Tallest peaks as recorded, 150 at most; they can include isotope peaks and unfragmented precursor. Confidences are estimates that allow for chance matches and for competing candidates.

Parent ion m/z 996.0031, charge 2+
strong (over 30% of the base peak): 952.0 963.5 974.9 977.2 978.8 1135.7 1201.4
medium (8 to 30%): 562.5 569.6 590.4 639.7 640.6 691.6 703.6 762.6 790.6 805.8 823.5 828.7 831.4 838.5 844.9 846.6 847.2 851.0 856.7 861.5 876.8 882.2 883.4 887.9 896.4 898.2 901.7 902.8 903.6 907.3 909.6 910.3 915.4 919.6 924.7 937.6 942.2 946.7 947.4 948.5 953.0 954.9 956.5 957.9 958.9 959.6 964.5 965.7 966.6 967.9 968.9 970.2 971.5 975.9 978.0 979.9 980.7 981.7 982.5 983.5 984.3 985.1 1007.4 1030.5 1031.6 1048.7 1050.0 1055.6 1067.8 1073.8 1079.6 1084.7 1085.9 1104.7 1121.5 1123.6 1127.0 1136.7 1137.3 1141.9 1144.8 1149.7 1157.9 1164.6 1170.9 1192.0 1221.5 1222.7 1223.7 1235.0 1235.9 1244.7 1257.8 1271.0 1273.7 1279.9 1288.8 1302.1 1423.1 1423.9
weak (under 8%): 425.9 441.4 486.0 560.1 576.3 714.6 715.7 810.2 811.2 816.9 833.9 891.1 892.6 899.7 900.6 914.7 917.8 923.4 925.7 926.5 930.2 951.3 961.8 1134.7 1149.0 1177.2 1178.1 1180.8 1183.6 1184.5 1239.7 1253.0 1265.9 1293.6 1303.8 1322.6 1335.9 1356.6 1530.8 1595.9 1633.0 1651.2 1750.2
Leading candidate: LQVEVSTVSEESGTADALR (strong)
Modified residues: none; Precursor mass error: +3.1 ppm; Intensity explained: 13%; Backbone bonds with an ion: 8 of 18; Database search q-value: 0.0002; Neutral mass: 1989.992 Da
Assignments:
  569.6 b_5
  703.6 y_7
  790.6 y_8
  828.7 a_8
  856.7 b_8
  919.6 y_9
  1031.6 y_10-NH3
  1048.7 y_10
  1135.7 y_11
  1136.7 y_11+i
  1288.8 b_12
  1335.9 y_13
  1750.2 y_17

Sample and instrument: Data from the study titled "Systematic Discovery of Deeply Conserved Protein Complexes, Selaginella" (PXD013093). The sample originates from Selaginella moellendorffii. Recorded for this sample: run type: fraction series; material: green tissue; extract: native protein extract, size exclusion chromatography; fraction: SEC fraction 04. Digestion of the proteins employed trypsin. The experiment used Orbitrap Fusion Lumos as its mass spectrometer. Expect fragment mass errors of up to 0.5 m/z.